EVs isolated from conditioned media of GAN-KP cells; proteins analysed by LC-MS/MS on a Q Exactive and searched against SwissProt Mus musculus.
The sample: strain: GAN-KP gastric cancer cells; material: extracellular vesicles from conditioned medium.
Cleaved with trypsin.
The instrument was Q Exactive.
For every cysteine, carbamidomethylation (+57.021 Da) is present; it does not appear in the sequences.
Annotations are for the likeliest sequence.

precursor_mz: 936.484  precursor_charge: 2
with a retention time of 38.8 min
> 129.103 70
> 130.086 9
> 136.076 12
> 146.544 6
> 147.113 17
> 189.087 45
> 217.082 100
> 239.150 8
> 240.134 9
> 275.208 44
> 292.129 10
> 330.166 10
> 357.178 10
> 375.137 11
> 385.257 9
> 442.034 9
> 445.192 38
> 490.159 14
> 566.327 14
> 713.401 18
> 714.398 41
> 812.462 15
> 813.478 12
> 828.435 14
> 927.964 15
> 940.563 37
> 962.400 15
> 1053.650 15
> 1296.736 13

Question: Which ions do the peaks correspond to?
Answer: 147.11 y(1)+, 275.21 y(2)+, 566.33 y(4)+, 713.40 y(5)+, 812.46 y(6)+, 940.56 y(7)+, 1053.65 y(8)+, 1296.74 y(10)+, 714.40 y(11)++, 828.44 y(13)++, 217.08 b(2)+, 330.17 b(3)+, 445.19 b(4)+, 129.10 y(1)-H2O+, 130.09 y(1)-NH3+, 385.26 y(3)-H2O+, 189.09 a(2)+, 927.96 precursor-NH3++, 292.13 int(YQ), 357.18 int(NEI), 375.14 int(MNE), 490.16 int(DMNE), 136.08 Imm-Y

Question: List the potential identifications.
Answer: SEIDMNEIKVFYQKK [confident]

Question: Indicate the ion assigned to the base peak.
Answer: For m/z 217.082, the assignment is b(2)+: the first 2 residues (SE), charge 1+.